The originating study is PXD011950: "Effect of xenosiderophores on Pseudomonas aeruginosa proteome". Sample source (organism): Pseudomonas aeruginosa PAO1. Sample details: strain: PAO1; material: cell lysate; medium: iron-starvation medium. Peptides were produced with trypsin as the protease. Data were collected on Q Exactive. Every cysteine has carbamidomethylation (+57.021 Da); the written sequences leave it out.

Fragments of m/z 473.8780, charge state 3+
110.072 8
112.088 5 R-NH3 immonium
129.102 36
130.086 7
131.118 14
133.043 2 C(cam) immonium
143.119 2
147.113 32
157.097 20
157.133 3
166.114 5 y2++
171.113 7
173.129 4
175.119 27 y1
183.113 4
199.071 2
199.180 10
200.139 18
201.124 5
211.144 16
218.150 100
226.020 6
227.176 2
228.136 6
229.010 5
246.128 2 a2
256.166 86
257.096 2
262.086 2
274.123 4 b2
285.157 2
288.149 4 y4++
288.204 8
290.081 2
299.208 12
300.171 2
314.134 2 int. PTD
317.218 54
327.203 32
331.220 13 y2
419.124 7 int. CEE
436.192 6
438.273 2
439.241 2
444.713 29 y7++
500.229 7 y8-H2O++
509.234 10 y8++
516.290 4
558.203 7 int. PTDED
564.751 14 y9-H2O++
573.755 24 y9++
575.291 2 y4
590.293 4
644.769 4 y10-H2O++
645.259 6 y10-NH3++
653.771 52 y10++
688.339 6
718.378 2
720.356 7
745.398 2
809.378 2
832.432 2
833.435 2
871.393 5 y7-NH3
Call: ICEEPTDEDRR
Probability correct: 99%
Monoisotopic mass: 1418.6096 Da
Error: +1.8 ppm
Matched intensity: 29%
Cleavages seen: 7 of 10
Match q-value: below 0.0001
Measured neutral mass: 1418.612 Da
Order not fixed by the main ion series: P5-D7, E8-D9